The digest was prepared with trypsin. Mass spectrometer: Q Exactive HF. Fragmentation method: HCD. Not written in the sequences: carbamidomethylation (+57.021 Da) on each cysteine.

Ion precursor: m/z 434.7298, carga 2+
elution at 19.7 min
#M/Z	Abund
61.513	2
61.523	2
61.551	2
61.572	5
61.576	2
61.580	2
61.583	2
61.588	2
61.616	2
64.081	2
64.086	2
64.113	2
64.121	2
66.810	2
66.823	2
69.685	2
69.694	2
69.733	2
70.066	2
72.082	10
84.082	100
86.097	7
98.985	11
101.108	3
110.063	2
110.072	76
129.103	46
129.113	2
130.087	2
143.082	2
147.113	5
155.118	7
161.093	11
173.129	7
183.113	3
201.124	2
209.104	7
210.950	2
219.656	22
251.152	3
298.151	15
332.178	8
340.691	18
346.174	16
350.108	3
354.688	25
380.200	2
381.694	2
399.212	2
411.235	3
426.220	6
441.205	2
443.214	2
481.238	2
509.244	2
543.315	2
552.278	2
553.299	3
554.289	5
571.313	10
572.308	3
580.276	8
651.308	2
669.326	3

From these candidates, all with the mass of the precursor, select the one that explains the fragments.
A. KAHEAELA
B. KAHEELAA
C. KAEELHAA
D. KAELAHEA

C = KAEELHAA. Looking at matched b and y ions, we get 2 for A, 4 for B, 6 for C and 1 for D.

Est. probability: 95%
Fragment ions: 84.082: imm. K-17 | 86.097: imm. L/I | 101.108: a1 | 110.072: imm. H | 143.082: y2-18 | 161.093: y2 | 183.113: b2-17 | 298.151: y3 | 346.174: b6-17^2 | 354.688: b6^2 | 381.694: b7-17^2 | 411.235: y4 | 426.220: p-17^2 | 441.205: b4-17 | 443.214: int(AEEL) | 543.315: a5 | 553.299: b5-18 | 554.289: b5-17 | 571.313: b5 | 651.308: y6-18 | 669.326: y6